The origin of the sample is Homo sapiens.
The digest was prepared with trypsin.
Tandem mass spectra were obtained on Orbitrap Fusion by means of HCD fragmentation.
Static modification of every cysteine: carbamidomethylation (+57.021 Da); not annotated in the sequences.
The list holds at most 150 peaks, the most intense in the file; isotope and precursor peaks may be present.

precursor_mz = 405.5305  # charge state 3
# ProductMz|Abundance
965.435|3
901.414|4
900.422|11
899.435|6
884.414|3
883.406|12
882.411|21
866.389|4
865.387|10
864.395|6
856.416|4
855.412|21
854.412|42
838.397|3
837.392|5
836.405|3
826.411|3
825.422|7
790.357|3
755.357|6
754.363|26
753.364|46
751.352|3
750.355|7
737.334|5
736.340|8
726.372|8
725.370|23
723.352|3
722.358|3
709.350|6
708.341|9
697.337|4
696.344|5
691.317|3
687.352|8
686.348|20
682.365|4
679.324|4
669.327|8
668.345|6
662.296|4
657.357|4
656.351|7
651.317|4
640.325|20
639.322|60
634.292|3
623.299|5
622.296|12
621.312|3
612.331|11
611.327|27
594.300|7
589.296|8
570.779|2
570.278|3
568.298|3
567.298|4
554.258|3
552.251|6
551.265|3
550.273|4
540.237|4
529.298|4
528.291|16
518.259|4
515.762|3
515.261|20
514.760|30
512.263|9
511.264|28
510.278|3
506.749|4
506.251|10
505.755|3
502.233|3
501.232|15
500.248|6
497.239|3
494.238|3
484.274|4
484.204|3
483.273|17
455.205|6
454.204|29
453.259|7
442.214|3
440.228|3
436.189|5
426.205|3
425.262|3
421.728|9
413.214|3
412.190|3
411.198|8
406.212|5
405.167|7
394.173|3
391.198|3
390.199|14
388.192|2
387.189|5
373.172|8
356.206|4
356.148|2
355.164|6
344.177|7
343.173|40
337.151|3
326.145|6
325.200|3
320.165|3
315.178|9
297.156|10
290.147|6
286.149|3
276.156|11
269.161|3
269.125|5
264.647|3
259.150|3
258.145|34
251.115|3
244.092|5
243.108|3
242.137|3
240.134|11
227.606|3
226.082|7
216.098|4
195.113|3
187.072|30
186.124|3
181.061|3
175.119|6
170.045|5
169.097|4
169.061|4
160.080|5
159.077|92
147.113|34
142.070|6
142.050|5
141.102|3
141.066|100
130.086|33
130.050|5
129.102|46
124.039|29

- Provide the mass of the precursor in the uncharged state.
  1213.570 Da, where the mass equals 3 times (m/z − 1.00728).

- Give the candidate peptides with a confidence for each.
  GEGERPAQNEK (99%)

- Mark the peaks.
  129.102 y1-H2O, 130.086 y1-NH3, 147.113 y1, 159.077 a2, 160.080 a2 M+1, 169.061 b2-H2O, 187.072 b2, 216.098 a3, 226.082 b3-H2O, 244.092 b3, 258.145 y2-H2O, 259.150 y2-H2O M+1, 276.156 y2, 286.149 y5-H2O++, 297.156 int. PAQ, 325.200 int. RPA, 343.173 int. GER, 344.177 int. GER M+1, 373.172 y3-NH3, 390.199 y3, 391.198 y3 M+1, 411.198 int. PAQN, 413.214 y7-NH3++, 421.728 y7++, 440.228 int. GERP, 453.259 int. RPAQ, 500.248 y4-H2O, 501.232 y4-NH3, 502.233 y4-NH3 M+1, 505.755 y9-H2O++, 506.251 y9-NH3++, 506.749 y9-NH3++ M+1, 514.760 y9++, 515.261 y9++ M+1, 515.762 y9++ M+2, 518.259 y4, 570.278 y10-H2O++, 570.779 y10-H2O++ M+1, 589.296 y5, 669.327 y6-NH3, 686.348 y6, 687.352 y6 M+1, 825.422 y7-NH3

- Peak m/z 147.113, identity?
  At m/z 147.113: y1, corresponding to the last residue (K), charge 1+.

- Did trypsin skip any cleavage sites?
  The peptide contains none.